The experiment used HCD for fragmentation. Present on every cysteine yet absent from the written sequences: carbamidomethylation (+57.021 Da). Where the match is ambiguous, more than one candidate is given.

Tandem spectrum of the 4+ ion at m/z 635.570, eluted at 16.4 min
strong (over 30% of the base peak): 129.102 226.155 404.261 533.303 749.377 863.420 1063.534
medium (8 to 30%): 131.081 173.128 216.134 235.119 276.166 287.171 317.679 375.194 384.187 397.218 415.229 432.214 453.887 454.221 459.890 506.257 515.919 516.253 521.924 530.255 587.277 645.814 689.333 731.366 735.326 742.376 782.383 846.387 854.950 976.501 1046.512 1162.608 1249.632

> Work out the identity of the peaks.
404.261 y3 | 533.303 y4 | 317.679 y5²⁺ | 749.377 y6 | 375.194 y6²⁺ | 863.420 y7 | 432.214 y7²⁺ | 976.501 y8 | 1063.534 y9 | 1162.608 y10 | 1249.632 y11 | 742.376 y13²⁺ | 854.950 y15²⁺ | 287.171 b3 | 415.229 b4 | 530.255 b5 | 587.277 b6 | 645.814 b12²⁺ | 689.333 b13²⁺ | 459.890 b13³⁺ | 782.383 b15²⁺ | 521.924 b15³⁺ | 129.102 y1-H2O | 731.366 y6-H2O | 846.387 y7-NH3 | 1046.512 y9-NH3 | 397.218 b4-H2O | 131.081 a2 | 216.134 internal-SK | 226.155 internal-PK | 235.119 internal-PH

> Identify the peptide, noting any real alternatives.
#1 ASKQDGPM(+15.99)PKPHSVSLNDTETRK: 99%